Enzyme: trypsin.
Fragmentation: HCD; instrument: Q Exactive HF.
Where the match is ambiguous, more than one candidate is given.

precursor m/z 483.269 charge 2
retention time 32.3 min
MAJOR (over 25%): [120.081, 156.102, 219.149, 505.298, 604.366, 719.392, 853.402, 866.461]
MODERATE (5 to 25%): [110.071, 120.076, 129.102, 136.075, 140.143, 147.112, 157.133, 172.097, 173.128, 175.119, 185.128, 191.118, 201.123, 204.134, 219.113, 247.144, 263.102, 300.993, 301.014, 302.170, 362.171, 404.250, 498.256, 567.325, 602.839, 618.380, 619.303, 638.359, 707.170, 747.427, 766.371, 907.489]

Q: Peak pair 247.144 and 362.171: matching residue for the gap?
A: The gap amounts to 115.027; the matching residue is aspartate (D) at residue mass 115.027.

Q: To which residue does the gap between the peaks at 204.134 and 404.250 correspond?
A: That is a gap of 200.116, so it matches lysine (K) with lactylation (residue mass 200.116).

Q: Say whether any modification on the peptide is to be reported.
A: Yes, the peptide carries lactylation on K6.

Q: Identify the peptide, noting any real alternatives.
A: VFDVTK(+72.02)GK (90%)

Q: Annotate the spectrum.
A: immonium F at 120.081, y1-H2O+ at 129.102, y1+ at 147.112, internal VT-CO at 173.128, internal VT at 201.123, y2+ at 204.134, a2+ at 219.149, b2+ at 247.144, internal FD at 263.102, internal TK(+72.02) at 302.170, b3+ at 362.171, y3+ at 404.250, y4+ at 505.298, y5+ at 604.366, y6+ at 719.392, y7+ at 866.461

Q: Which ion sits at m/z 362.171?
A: m/z: 362.171 | Ion: b3+ | Description: the first 3 residues (VFD), charge 1+

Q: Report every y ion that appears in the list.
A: y1, y2, y3, y4, y5, y6 and y7.

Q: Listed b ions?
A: b2 and b3.

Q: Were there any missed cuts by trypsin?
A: It has none.